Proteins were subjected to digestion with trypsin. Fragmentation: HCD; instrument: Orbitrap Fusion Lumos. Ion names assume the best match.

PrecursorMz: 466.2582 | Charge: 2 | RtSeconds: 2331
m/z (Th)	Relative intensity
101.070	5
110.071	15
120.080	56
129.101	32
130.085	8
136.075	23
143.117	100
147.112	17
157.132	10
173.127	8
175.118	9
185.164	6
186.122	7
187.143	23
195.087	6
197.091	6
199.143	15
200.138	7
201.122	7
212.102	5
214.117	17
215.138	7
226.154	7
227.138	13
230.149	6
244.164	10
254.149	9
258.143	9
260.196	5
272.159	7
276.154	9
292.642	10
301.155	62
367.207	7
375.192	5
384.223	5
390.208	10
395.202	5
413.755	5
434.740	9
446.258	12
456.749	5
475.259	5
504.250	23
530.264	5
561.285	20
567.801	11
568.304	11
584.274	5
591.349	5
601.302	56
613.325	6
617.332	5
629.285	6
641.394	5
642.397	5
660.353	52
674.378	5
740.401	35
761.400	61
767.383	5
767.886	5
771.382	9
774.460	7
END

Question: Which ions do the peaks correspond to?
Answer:
147.112	y1 +K
276.154	y2 +E
446.258	y4 +GL
561.285	y5 +D
660.353	y6 +V
761.400	y7 +T
272.159	b2 +[Carbamidomethyl]-LT
129.101	y1-H2O
130.085	y1-NH3
258.143	y2-H2O
254.149	b2-H2O
767.383	b7-H2O
143.117	a1
244.164	a2

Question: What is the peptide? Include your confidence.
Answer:
1) [Carbamidomethyl]-LTVDGLEK, high

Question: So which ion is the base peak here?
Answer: At m/z 143.117: a1, corresponding to the first residue (L), charge 1+, minus CO.